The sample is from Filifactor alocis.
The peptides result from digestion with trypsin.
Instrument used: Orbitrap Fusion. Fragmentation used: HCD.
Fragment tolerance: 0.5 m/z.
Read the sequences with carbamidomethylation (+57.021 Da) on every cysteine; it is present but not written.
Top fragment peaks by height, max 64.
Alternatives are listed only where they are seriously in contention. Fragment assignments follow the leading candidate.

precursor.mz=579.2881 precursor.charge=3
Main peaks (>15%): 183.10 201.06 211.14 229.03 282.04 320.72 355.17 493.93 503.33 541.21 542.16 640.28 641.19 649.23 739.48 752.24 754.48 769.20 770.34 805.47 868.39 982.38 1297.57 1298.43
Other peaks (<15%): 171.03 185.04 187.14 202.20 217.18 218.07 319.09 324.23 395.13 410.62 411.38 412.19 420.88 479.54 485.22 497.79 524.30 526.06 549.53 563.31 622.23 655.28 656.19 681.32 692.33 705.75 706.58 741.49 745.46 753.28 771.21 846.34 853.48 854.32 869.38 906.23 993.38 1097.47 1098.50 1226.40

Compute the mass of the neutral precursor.
1734.842 Da, which is the difference m/z − 1.00728 multiplied by 3.

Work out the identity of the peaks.
a(2) = 201.06, y(2) = 218.07, b(2) = 229.03, y(3) = 355.17, y(14)³⁺ = 503.33, y(5)-NH3 = 524.30, y(5) = 541.21, y(5) iso1 = 542.16, y(10)²⁺ = 549.53, y(6)-H2O or b(6)-NH3 = 622.23, y(6) = 640.28, y(6) iso1 = 641.19, y(12)²⁺ = 649.23, y(13)²⁺ = 705.75, y(7) = 739.48, y(14)-H2O²⁺ = 745.46, y(14)²⁺ = 754.48, y(8) = 853.48, y(9) = 982.38, y(10) = 1097.47, y(11) = 1226.40, y(12) = 1297.57, y(12) iso1 = 1298.43

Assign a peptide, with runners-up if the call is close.
EVPLAEDENVVGEHAK
Assignment confidence: confident

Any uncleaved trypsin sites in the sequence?
No, none.

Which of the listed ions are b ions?
b2.

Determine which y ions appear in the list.
y2, y3, y5, y6, y7, y8, y9, y10, y11, y12, y13 and y14.

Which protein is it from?
Phosphoglycerate kinase (pgk, D6GSK8), residues 88 to 103.